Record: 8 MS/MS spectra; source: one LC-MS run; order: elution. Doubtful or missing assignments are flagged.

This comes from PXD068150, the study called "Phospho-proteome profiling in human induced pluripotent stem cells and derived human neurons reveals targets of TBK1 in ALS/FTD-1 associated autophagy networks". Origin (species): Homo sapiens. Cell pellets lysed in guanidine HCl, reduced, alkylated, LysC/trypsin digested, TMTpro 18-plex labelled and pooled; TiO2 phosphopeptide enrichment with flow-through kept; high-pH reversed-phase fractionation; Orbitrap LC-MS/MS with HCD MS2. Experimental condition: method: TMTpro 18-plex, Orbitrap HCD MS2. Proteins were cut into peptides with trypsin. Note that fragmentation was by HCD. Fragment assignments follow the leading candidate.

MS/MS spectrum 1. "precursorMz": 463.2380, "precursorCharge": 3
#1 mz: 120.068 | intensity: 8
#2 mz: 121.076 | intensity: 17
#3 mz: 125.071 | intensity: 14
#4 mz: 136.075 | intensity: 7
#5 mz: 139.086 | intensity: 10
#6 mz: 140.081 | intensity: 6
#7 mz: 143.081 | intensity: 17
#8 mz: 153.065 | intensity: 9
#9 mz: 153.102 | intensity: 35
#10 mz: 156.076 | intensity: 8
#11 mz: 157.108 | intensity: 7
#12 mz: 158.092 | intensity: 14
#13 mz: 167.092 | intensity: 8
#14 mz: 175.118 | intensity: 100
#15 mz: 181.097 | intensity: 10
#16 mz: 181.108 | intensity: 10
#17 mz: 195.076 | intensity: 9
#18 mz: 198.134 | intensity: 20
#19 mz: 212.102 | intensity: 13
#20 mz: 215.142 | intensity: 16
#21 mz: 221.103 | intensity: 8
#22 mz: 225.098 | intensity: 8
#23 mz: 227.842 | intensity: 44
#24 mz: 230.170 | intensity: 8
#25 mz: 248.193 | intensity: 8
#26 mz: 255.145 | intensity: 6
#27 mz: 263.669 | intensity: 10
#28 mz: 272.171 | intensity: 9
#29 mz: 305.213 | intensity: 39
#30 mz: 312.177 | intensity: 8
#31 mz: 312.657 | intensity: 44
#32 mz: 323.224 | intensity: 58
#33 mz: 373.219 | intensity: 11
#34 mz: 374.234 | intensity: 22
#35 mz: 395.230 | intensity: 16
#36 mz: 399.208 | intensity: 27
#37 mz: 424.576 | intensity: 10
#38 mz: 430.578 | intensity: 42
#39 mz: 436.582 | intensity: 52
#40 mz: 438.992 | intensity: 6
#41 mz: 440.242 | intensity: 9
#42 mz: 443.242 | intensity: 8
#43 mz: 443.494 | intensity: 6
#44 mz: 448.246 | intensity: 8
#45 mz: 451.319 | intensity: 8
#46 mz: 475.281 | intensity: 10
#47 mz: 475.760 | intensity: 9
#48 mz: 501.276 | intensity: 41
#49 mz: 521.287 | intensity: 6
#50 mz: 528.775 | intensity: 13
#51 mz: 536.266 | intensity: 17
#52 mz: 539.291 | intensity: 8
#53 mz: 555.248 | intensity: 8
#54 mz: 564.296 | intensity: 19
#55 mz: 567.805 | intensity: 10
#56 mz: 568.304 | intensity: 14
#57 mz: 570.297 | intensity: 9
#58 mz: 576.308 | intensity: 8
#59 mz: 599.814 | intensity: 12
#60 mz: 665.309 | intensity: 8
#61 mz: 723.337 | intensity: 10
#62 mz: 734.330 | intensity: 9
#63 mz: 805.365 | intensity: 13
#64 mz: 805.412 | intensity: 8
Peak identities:
- 157.108: y1-H2O
- 158.092: y1-NH3
- 175.118: y1
- 305.213: tag ion
- 395.230: b5-H3PO4^2+
- 430.578: prec-H3PO4^3+
- 501.276: y4
- 570.297: y5-H3PO4
Interpretation: [TMTpro]-ASTRS[Phospho]PTQR
Confidence: 0.85
Also possible: none close
Intensity explained: 26%
Protein match: Pleckstrin homology domain-containing family M member 2 (PLEKHM2, Q8IWE5)
Location: 260-268

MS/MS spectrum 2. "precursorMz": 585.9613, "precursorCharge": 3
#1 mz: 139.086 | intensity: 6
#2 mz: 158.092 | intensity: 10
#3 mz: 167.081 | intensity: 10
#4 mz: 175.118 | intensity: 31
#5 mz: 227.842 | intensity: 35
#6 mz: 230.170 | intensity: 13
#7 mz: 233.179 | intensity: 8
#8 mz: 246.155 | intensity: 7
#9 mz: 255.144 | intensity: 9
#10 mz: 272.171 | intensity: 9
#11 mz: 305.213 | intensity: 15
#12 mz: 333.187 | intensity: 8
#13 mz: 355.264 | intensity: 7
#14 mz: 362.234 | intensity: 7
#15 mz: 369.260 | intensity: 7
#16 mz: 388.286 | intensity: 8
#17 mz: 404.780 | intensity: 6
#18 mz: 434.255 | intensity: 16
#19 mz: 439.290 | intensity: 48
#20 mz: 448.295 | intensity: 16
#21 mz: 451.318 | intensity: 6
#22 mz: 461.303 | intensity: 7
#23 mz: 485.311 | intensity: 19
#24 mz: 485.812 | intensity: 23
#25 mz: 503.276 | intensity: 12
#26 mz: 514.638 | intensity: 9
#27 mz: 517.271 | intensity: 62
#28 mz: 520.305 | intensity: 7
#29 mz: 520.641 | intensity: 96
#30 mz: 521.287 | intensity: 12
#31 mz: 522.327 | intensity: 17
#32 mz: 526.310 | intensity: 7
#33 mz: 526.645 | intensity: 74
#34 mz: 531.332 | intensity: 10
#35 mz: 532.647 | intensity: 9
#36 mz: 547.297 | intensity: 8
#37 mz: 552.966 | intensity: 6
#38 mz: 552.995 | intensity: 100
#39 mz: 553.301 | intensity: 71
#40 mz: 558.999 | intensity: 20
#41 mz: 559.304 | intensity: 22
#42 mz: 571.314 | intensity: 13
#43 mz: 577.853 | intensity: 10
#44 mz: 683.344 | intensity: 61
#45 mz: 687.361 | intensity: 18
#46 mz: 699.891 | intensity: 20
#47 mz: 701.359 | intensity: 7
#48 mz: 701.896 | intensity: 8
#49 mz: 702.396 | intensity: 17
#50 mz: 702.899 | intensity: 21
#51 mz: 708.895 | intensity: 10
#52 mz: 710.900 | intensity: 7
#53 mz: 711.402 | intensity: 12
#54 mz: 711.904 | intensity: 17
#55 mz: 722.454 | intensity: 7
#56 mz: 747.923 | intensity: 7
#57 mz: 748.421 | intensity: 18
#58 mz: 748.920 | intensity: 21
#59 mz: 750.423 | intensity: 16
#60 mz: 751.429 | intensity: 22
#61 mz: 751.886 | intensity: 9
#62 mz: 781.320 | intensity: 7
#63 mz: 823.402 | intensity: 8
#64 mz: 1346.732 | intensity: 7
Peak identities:
- 158.092: y1-NH3
- 175.118: y1
- 246.155: y2
- 305.213: tag ion
- 333.187: y3
- 369.260: b1^2+
- 404.780: b2^2+
- 439.290: b3-H3PO4^2+
- 517.271: y5
- 553.301: prec-H3PO4^3+
- 571.314: b5-H3PO4^2+
- 683.344: y7-H3PO4
- 781.320: y7
Interpretation: [TMTpro]-K[TMTpro]AS[Phospho]PS[Phospho]PSSAR
Confidence: 0.99
Also possible: none close
Intensity explained: 28%
Protein match: Coiled-coil domain-containing protein 177 (CCDC177, Q9NQR7)
Location: 207-216

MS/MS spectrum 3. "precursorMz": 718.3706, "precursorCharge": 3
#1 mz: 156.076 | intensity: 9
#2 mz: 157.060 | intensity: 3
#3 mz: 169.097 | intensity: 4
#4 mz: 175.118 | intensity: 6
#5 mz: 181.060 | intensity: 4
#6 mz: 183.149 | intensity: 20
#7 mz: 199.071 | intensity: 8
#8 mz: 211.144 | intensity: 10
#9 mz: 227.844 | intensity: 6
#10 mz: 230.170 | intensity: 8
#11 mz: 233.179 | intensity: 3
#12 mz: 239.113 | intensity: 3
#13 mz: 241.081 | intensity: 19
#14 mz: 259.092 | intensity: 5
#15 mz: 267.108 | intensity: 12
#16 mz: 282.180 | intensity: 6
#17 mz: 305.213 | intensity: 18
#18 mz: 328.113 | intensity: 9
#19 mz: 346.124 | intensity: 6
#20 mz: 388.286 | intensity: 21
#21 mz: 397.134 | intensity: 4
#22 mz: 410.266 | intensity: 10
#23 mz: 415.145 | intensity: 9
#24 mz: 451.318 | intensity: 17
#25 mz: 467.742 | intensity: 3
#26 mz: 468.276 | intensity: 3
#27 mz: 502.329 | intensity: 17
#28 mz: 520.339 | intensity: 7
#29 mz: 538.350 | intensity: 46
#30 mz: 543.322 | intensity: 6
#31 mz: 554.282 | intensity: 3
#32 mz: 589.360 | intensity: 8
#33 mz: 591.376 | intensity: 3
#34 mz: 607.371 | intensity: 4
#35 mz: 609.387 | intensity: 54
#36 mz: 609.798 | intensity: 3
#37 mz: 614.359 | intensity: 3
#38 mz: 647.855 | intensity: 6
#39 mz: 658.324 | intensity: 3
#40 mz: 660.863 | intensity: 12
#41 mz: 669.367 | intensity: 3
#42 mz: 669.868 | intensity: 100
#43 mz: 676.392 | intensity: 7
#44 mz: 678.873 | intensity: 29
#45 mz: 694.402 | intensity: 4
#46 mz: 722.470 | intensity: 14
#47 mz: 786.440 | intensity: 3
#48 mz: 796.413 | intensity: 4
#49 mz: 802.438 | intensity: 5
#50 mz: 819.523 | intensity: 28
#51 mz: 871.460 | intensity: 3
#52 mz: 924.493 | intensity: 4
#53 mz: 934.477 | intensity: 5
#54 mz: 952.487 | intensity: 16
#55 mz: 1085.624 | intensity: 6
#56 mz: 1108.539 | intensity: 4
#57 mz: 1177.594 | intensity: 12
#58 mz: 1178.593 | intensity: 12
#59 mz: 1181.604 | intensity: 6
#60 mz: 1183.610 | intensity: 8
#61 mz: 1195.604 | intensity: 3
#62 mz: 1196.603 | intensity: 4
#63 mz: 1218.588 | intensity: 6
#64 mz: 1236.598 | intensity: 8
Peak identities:
- 241.081: b2-H2O
- 259.092: b2
- 282.180: int. PLA
- 305.213: tag ion
- 328.113: b3-H2O
- 346.124: b3
- 410.266: y5^2+
- 415.145: b4-H2O
- 451.318: y1
- 467.742: b6-H2O^2+
- 520.339: y2-H2O
- 538.350: y2
- 589.360: int. SSK[TMTpro]-H2O
- 591.376: y3-H2O
- 607.371: int. SSK[TMTpro]
- 609.387: y3
- 694.402: int. SSSK[TMTpro]
- 722.470: y4
- 819.523: y5
- 924.493: a6
- 934.477: b6-H2O
- 952.487: b6
- 1108.539: b8-H3PO4
- 1183.610: y8-H2O
- 1236.598: b9-H3PO4
Interpretation: [Acetyl]-SESSSK[TMTpro]SS[Phospho]QPLASK[TMTpro]
Confidence: 0.40
Also possible: [Acetyl]-SESS[Phospho]SK[TMTpro]SSQPLASK[TMTpro] 0.25; [Acetyl]-SESSSK[TMTpro]S[Phospho]SQPLASK[TMTpro] 0.20; [Acetyl]-SESSS[Phospho]K[TMTpro]SSQPLASK[TMTpro] 0.10
Protein match: High mobility group protein HMG-I/HMG-Y (HMGA1, P17096)
Location: 2-15

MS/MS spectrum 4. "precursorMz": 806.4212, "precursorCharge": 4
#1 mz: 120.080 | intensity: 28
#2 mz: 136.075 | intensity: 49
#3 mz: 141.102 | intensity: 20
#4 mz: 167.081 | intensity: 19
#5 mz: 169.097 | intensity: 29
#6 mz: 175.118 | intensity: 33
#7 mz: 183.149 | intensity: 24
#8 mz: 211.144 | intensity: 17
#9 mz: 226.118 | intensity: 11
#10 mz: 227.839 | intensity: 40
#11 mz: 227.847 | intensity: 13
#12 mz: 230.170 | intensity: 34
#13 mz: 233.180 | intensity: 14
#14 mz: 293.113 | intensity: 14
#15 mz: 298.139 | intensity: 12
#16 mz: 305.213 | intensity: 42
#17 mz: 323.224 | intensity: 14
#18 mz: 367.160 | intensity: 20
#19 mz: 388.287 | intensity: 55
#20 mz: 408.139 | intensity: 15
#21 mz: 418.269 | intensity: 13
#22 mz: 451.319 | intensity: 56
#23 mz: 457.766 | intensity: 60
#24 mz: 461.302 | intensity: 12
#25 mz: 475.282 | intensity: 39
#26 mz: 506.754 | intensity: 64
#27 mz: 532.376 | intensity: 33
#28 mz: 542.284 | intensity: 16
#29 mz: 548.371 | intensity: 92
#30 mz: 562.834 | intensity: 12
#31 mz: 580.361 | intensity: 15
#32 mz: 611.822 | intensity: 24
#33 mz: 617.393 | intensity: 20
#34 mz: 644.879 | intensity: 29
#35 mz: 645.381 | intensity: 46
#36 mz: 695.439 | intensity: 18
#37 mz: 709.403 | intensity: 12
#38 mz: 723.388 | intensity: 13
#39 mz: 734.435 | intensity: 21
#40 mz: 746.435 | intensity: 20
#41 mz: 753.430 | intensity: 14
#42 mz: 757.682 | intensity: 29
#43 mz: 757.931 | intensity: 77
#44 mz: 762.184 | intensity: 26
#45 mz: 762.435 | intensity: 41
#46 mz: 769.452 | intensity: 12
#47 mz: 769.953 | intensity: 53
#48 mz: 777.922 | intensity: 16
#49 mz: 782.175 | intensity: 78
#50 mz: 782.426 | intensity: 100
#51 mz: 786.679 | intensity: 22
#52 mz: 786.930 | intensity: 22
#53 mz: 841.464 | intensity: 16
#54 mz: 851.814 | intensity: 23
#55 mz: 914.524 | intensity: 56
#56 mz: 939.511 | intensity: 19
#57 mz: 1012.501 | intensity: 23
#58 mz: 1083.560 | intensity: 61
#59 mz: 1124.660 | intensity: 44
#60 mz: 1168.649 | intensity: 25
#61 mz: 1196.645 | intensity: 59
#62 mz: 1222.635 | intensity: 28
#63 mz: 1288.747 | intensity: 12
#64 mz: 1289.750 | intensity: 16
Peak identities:
- 175.118: y1
- 305.213: tag ion
- 418.269: y4^2+
- 475.282: b2-H3PO4
- 644.879: y8^2+
- 645.381: y8^2+ isotope
- 709.403: y9^2+
- 757.931: y10^2+
- 1288.747: y8
- 1289.750: y8 isotope
Interpretation: [TMTpro]-TS[Phospho]PLK[TMTpro]DNPS[Phospho]PEPQLDDIK[TMTpro]R
Confidence: 0.85
Also possible: none close
Intensity explained: 16%
Protein match: ELL-associated factor 1 (EAF1, Q96JC9)
Location: 157-175

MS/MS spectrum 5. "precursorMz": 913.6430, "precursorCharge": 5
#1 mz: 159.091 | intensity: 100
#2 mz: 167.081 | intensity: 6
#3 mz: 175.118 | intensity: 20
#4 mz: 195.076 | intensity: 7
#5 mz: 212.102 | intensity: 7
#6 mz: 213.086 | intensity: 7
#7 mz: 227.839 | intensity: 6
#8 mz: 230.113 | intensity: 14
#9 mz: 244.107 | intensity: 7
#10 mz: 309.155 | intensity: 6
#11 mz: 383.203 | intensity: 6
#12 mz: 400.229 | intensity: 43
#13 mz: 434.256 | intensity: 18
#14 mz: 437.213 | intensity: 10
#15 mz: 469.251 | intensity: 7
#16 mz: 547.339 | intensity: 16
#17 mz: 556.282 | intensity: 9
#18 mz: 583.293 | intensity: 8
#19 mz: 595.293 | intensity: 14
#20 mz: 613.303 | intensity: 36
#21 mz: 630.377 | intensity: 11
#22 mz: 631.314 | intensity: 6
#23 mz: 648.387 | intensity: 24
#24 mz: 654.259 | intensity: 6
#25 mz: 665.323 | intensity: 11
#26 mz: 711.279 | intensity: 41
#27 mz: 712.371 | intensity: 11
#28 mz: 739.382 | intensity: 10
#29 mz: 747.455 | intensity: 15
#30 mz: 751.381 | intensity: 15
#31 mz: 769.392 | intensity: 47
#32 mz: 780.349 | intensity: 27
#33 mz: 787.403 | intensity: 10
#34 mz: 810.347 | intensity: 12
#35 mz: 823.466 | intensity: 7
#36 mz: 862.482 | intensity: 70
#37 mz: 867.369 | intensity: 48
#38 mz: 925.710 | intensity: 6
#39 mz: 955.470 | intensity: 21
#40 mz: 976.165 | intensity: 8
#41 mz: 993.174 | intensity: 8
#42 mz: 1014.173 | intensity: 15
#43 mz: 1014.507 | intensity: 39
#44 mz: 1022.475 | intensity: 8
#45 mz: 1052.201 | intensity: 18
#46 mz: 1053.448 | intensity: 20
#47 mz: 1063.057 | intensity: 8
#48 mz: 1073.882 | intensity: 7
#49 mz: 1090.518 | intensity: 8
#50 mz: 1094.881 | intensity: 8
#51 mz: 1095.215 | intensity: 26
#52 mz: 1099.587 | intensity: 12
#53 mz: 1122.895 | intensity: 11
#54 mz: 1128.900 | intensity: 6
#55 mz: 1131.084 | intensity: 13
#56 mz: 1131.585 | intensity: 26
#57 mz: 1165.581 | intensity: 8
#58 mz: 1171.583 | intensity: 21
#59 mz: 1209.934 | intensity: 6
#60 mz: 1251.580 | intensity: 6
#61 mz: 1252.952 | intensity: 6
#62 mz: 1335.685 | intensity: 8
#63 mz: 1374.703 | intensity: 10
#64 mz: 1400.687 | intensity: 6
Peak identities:
- 159.091: imm W
- 175.118: y1
- 212.102: int. PN
- 213.086: int. DP
- 230.113: int. TQ
- 244.107: int. WG
- 309.155: int. PPN
- 383.203: y3-NH3
- 400.229: y3
- 434.256: b1
- 437.213: int. PPNQ
- 469.251: y4-H3PO4
- 547.339: b2
- 556.282: y5-H3PO4
- 613.303: y6-H3PO4
- 630.377: b3-H2O
- 648.387: b3
- 654.259: y5
- 665.323: int. PPNQID
- 711.279: y6
- 712.371: y7-H3PO4
- 747.455: b4
- 769.392: y8-H3PO4
- 810.347: y7
- 862.482: b5
- 867.369: y8
- 955.470: y9-H3PO4
- 1014.173: b25^3+
- 1014.507: b25^3+ isotope
- 1053.448: y9
- 1094.881: b27^3+
- 1095.215: b27^3+ isotope
- 1131.084: b18^2+
- 1131.585: b18^2+ isotope
- 1374.703: b11
Interpretation: [TMTpro]-ELTVDPTAAGDVRPIM[Oxidation]HHPPNQIDDLETQWGVGSS[Phospho]PQR
Confidence: 0.85
Also possible: none close
Intensity explained: 74%
Protein match: Kinesin-like protein KIF2A (KIF2A, O00139)
Location: 552-589

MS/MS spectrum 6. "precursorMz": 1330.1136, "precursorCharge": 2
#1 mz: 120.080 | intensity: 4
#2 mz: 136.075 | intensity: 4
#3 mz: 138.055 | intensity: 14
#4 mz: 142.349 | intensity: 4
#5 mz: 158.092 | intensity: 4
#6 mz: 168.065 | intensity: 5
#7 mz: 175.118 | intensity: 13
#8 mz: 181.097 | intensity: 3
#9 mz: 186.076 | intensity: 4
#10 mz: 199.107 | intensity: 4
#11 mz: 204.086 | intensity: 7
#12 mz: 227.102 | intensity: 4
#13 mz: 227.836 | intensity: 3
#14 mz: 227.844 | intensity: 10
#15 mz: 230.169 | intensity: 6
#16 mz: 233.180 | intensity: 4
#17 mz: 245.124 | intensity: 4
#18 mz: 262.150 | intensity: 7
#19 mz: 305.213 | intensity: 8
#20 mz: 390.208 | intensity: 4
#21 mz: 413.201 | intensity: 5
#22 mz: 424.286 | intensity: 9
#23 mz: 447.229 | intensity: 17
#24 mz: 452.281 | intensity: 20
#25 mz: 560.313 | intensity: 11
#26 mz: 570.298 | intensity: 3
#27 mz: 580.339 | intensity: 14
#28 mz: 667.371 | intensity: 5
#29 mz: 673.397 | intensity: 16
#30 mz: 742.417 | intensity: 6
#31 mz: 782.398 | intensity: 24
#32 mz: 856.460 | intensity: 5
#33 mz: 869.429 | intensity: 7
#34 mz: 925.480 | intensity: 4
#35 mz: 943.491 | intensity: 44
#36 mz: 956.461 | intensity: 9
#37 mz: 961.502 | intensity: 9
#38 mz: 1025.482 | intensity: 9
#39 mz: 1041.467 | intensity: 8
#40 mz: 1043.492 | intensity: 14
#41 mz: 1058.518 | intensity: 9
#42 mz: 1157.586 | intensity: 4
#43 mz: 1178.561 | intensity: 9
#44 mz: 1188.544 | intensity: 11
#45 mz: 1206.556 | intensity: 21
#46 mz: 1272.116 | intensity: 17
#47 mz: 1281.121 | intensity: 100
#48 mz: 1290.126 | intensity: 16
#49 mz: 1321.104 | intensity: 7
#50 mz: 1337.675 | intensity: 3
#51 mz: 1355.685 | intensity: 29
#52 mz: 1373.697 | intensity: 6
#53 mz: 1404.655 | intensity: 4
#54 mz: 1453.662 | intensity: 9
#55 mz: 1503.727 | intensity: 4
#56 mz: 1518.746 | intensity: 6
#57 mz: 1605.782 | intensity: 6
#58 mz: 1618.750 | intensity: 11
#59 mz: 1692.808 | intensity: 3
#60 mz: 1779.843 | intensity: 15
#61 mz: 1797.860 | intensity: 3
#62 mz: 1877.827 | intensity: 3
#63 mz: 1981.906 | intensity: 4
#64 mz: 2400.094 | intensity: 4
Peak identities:
- 120.080: imm F
- 136.075: imm Y
- 158.092: y1-NH3
- 175.118: y1
- 181.097: int. PT-H2O
- 199.107: int. PT
- 245.124: y2-NH3
- 262.150: y2
- 305.213: tag ion
- 390.208: y3
- 413.201: int. PTVD
- 424.286: a1
- 447.229: y4
- 452.281: b1
- 560.313: y5
- 580.339: b2
- 667.371: b3
- 673.397: y6
- 742.417: y7-H3PO4
- 782.398: b4
- 856.460: y8-H3PO4
- 869.429: b5
- 943.491: y9-H3PO4
- 956.461: b6
- 1025.482: b7-H2O
- 1041.467: y9
- 1043.492: b7
- 1058.518: y10-H3PO4
- 1157.586: y11-H3PO4
- 1178.561: a8
- 1188.544: b8-H2O
- 1206.556: b8
- 1281.121: prec-H3PO4^2+
- 1321.104: prec-H2O^2+
- 1355.685: y13-H3PO4
- 1404.655: b10
- 1453.662: y13
- 1503.727: b11
- 1518.746: y14-H3PO4
- 1605.782: y15-H3PO4
- 1618.750: b12
- 1692.808: y16-H3PO4
- 1779.843: y17-H3PO4
- 1877.827: y17
- 1981.906: y19-H3PO4
Interpretation: [TMTpro]-FQSDSSSYPTVDSNS[Phospho]LLGQSR
Confidence: 0.99
Also possible: none close
Intensity explained: 81%
Protein match: Serine/arginine repetitive matrix protein 2 (SRRM2, Q9UQ35)
Location: 1138-1158

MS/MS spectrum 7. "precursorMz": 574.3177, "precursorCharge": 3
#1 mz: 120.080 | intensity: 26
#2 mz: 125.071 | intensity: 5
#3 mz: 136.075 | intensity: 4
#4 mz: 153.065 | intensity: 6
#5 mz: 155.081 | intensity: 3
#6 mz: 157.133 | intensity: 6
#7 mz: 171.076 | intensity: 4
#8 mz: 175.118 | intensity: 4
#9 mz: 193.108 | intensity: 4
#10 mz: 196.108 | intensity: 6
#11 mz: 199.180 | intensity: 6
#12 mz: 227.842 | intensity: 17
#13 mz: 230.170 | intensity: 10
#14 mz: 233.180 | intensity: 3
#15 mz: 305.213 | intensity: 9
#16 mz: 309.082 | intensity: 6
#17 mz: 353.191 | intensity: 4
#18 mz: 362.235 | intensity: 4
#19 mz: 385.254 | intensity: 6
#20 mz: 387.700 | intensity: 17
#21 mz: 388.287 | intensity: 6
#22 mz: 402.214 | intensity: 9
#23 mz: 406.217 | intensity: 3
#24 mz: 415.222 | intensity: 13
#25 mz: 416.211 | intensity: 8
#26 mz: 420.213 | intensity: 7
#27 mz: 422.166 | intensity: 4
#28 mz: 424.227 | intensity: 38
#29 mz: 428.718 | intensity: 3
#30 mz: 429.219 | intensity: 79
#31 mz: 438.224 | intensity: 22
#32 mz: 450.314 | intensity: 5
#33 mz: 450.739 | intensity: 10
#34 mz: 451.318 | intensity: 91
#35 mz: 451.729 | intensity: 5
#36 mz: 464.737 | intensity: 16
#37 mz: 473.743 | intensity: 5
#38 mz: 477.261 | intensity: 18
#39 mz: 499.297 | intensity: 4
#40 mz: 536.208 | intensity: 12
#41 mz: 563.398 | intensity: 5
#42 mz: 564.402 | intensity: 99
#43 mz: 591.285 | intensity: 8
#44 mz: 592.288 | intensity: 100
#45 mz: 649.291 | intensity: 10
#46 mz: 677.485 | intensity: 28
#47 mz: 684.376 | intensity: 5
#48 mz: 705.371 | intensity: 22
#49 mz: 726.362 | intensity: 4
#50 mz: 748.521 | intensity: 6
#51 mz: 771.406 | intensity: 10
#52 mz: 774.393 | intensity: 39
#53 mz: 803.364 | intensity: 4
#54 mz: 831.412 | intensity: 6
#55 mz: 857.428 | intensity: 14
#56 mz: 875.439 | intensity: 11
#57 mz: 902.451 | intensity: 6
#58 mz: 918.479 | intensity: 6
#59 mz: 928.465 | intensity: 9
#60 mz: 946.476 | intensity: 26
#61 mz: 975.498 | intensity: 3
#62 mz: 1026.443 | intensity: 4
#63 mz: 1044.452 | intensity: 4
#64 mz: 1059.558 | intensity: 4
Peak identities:
- 305.213: tag ion
- 362.235: b1
- 451.318: y1
- 477.261: b2
- 564.402: y2
- 592.288: b3
- 677.485: y3
- 705.371: b4
- 748.521: y4
- 774.393: b5-H3PO4
- 875.439: b6-H3PO4
- 946.476: b7-H3PO4
- 1026.443: b7-H2O
- 1044.452: b7
- 1059.558: b8-H3PO4
Interpretation: [TMTpro]-GDDLS[Phospho]TAILK[TMTpro]
Confidence: 0.99
Also possible: none close
Intensity explained: 49%
Protein match: Transitional endoplasmic reticulum ATPase (VCP, P55072)
Location: 9-18

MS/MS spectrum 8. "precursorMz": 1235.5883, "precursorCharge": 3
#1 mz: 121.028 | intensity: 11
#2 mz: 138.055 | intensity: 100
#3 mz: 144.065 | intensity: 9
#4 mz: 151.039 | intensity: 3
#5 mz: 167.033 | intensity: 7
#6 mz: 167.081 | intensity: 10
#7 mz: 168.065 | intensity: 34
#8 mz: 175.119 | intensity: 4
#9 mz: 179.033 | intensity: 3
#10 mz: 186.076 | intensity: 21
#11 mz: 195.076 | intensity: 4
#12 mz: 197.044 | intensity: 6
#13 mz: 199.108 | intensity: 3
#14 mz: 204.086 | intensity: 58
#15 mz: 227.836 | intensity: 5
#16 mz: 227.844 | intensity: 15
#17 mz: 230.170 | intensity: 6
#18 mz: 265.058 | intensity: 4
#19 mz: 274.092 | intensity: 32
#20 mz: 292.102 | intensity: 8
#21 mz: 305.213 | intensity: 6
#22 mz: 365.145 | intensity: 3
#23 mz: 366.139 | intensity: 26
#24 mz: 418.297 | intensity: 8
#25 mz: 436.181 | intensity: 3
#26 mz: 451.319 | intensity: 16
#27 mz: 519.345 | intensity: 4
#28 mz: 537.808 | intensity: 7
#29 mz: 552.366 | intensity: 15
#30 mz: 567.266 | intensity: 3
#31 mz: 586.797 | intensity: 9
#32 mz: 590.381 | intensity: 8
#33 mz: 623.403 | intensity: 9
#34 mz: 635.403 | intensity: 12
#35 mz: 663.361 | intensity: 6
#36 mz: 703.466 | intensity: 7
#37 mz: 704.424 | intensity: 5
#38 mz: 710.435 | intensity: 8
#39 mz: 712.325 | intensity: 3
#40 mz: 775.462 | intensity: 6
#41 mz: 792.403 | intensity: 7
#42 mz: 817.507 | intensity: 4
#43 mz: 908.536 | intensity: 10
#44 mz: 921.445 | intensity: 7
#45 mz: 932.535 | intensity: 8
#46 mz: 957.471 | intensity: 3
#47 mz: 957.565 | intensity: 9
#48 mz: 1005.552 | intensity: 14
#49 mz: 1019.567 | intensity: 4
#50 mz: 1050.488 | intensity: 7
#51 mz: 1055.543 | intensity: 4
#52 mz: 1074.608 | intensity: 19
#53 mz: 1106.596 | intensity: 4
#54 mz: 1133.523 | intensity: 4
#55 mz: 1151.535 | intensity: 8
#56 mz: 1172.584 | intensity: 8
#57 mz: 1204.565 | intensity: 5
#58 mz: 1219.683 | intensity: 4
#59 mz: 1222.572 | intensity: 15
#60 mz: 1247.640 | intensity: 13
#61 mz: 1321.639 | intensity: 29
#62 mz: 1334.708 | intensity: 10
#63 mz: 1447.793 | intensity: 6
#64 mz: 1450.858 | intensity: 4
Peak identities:
- 305.213: tag ion
- 418.297: b1
- 451.319: y1
- 519.345: b2
- 537.808: y8-H3PO4^2+
- 552.366: y2
- 586.797: y8^2+
- 590.381: b3
- 623.403: y3
- 703.466: b4
- 710.435: y4
- 817.507: b5
- 908.536: y6
- 932.535: b6
- 1019.567: b7
- 1074.608: y8-H3PO4
- 1106.596: b8
- 1172.584: y8
- 1219.683: b9
- 1334.708: b10
- 1447.793: b11
Interpretation: [TMTpro]-LTALNDSSLDLSM[Oxidation]DSDNSM[Oxidation]SVPS[Phospho]PTSATK[TMTpro]
Confidence: 0.98
Also possible: none close
Intensity explained: 24%
Protein match: Poly(A) polymerase alpha (PAPOLA, P51003)
Location: 515-543